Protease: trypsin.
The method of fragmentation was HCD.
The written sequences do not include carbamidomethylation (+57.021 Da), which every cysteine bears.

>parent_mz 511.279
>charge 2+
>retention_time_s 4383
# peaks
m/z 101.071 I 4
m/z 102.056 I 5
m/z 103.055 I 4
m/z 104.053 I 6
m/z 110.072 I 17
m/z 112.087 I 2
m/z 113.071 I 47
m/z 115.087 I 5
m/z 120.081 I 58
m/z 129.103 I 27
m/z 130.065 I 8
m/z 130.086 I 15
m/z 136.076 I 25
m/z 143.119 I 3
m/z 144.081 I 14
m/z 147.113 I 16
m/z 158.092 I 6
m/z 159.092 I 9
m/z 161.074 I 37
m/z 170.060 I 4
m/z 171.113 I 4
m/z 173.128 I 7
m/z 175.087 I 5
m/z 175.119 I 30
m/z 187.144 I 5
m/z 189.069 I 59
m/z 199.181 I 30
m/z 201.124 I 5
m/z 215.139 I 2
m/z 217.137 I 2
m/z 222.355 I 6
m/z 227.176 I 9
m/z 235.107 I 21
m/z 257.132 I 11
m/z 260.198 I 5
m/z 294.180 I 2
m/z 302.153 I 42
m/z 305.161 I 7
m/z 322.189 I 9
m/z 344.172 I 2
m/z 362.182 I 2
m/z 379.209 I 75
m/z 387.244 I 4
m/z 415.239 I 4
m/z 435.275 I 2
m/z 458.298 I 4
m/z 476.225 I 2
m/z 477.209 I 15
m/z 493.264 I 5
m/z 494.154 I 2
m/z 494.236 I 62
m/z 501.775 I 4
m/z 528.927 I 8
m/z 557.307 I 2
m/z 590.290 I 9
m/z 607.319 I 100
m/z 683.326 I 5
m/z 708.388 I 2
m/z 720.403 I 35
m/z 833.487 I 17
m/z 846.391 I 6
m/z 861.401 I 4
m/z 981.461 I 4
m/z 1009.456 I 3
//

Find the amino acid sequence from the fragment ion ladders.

From precursor m/z 511.279 and charge 2+, the neutral mass comes to 1020.543 Da.

In the y series, reading runs from the C-terminus and begins at water plus a proton (19.018):
y1 175.119: +156.101 = R
y2 322.189: +147.070 = F
y3 379.209: +57.020 = G
y4 494.236: +115.027 = a mass that would fit D
y5 607.319: +113.083 = L/I
y6 720.403: +113.084 = L/I
y7 833.487: +113.084 = L/I
MH+ exceeds the last y ion by 188.06, corresponding to a gap that fits G + M, or S + T (order open)

b series, N-terminal residue first, counted from a proton (1.007):
b2 189.069: +188.062 = a gap that fits G + M, or S + T (order open)
b3 302.153: +113.084 = L/I
b4 415.239: +113.086 = L/I

Putting the steps together: <gap 188.062>LLL<gap 115.027>GFR. This is not a full sequence. L stands for leucine or isoleucine, which have the same mass.

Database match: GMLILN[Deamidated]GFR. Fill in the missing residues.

188.062 Da is GM, whose residues add up to 188.062.
115.027 Da is N[Deamidated], whose residues add up to 115.027.
Total: 1020.543 Da calculated, 1020.543 Da from the precursor.

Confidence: near certain
Peak identities:
ion	m/z
y1+	175.119
y2+	322.189
y3+	379.209
y4+	494.236
y5+	607.319
y6+	720.403
y7+	833.487
b2+	189.069
b3+	302.153
b4+	415.239
y1-NH3+	158.092
y2-NH3+	305.161
y3-NH3+	362.182
y4-H2O+	476.225
y4-NH3+	477.209
y5-NH3+	590.290
a2+	161.074
a4+	387.244
LI-CO internal	199.181
LI internal	227.176
immonium M	104.053
immonium R-NH3	112.087
immonium F	120.081